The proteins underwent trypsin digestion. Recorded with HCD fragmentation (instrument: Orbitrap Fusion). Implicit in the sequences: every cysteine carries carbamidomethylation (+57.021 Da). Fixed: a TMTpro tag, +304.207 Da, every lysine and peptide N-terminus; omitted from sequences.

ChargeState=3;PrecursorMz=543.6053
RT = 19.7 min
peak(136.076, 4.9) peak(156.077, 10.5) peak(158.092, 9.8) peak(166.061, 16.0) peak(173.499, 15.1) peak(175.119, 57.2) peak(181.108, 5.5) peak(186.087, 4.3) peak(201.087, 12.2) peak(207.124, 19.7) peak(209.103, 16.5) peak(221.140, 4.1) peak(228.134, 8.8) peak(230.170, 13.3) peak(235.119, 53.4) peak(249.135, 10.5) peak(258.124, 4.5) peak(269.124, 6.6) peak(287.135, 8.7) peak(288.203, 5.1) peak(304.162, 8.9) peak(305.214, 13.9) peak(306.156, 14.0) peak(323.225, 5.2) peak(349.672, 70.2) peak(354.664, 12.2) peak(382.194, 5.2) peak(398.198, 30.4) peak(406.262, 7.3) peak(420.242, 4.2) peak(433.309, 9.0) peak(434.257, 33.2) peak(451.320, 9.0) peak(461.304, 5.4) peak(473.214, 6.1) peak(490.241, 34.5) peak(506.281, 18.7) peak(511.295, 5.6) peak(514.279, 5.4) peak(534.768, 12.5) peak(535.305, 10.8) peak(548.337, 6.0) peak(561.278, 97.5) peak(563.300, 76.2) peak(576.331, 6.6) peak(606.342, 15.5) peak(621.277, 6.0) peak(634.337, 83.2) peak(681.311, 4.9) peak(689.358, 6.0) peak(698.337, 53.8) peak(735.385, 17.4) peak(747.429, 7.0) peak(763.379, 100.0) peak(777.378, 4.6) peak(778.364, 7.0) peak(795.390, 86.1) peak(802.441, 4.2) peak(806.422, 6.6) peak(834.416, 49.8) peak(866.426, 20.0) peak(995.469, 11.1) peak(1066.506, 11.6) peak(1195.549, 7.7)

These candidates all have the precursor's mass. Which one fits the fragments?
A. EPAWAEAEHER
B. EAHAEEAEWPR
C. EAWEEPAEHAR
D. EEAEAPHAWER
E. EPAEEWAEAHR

Result: D, EEAEAPHAWER. Matches (b and y ions) = 4 for A, 3 for B, 3 for C, 18 for D and 3 for E.

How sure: 99%
Annotated peaks: 763.379 [b4], 561.278 [y4], 795.390 [y6], 634.337 [b3], 563.300 [b2], 349.672 [y5²⁺], 175.119 [y1], 698.337 [y5], 235.119 [int(PH)], 834.416 [b5], 490.241 [y3], 434.257 [b1], 398.198 [y6²⁺], 866.426 [y7], 207.124 [int(PH-CO)], 735.385 [a4], 209.103 [int(HA)], 606.342 [a3], 306.156 [int(APH)], 305.214 [tag ion], 534.768 [b7²⁺], 201.087 [int(EA)], 1066.506 [y9], 995.469 [y8], 535.305 [a2], 158.092 [y1-NH3], 304.162 [y2], 287.135 [y2-NH3], 1195.549 [y10], 406.262 [a1], 778.364 [y6-NH3], 806.422 [a5], 473.214 [y3-NH3], 621.277 [int(PHAWE)], 181.108 [int(HA-CO)], 681.311 [y5-NH3], 777.378 [y6-H2O], 258.124 [int(AW)]